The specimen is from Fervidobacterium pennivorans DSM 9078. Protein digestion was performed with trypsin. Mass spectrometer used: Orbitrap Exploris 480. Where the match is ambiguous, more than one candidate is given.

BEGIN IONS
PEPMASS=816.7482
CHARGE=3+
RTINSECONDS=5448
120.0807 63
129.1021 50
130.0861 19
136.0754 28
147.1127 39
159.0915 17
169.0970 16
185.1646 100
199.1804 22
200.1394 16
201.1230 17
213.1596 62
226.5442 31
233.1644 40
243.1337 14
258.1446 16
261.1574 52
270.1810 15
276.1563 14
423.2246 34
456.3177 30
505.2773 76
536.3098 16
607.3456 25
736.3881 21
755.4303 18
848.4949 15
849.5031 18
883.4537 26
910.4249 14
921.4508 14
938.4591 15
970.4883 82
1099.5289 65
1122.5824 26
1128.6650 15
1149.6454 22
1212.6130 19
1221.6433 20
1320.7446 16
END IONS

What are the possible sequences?
VLDEHSKELANLESFEALFEK
P(correct): 99%

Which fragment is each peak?
| m/z | ion |
|---|---|
| 120.08 | immonium F |
| 129.10 | y1-H2O+ |
| 130.09 | y1-NH3+ |
| 147.11 | y1+ |
| 185.16 | a2+ |
| 213.16 | b2+ |
| 243.13 | int EL |
| 258.14 | y2-H2O+ |
| 276.16 | y2+ |
| 423.22 | y3+ |
| 536.31 | y4+ |
| 607.35 | y5+ |
| 736.39 | y6+ |
| 883.45 | y7+ |
| 921.45 | b16++ |
| 938.46 | b8+ |
| 970.49 | y8+ |
| 1099.53 | y9+ |
| 1122.58 | b10+ |
| 1212.61 | y10+ |